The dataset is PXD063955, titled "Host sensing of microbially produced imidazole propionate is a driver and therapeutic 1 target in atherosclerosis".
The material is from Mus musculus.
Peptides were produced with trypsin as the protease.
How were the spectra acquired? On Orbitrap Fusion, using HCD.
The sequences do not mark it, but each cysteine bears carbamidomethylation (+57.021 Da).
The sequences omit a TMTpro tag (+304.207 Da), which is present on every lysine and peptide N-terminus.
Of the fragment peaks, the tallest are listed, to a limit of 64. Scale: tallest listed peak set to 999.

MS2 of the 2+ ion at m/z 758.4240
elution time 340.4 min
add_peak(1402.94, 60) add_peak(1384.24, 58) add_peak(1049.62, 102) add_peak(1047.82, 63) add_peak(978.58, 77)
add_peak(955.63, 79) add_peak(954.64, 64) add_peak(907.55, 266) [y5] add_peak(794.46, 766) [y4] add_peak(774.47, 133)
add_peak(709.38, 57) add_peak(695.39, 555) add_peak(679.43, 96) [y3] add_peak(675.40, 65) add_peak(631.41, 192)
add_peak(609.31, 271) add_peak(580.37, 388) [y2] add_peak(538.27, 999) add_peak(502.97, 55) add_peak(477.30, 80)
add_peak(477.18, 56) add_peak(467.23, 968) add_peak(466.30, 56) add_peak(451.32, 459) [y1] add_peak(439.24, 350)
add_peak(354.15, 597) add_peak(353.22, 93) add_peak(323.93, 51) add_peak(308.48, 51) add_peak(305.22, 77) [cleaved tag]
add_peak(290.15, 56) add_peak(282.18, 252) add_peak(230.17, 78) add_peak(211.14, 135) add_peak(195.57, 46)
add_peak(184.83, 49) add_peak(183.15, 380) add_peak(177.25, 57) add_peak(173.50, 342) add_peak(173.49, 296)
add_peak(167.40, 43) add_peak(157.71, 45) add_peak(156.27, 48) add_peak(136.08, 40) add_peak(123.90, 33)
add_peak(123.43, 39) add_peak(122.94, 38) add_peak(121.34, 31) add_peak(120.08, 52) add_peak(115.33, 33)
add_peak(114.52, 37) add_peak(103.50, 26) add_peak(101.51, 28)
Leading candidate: SGCLDVEK
Assignment confidence: 99%
Modified residues: only the fixed ones; Chemical formula: C52[13C]14H112N12[15N]4O21S; Monoisotopic mass: 1514.8260 Da; Share of listed intensity explained: 22%; Bonds covered: 5 of 7; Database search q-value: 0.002; Species: Mus musculus; Observed mass: 1514.833 Da; Order not shown by the fragments: S1-C3